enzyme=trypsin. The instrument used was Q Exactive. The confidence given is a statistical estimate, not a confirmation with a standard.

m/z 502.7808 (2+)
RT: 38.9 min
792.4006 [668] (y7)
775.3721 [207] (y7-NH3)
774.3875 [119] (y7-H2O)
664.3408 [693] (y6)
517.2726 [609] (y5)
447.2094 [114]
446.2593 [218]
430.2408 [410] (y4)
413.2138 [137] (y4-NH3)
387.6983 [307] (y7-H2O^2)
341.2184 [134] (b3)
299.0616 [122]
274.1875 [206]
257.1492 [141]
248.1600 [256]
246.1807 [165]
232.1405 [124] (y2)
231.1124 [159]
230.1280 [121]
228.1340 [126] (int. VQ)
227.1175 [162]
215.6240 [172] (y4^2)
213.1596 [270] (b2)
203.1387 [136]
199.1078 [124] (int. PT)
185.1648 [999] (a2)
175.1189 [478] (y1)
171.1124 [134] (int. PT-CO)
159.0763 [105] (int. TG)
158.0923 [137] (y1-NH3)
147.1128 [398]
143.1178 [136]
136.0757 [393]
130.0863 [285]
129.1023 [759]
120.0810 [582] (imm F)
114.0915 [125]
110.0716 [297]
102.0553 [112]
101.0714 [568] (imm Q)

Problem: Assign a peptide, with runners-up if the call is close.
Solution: IVQFSPTGR
Match confidence: secure, 99%

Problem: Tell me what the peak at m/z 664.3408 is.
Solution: m/z 664.3408 corresponds to y6, i.e. the last 6 residues (FSPTGR), charge 1+.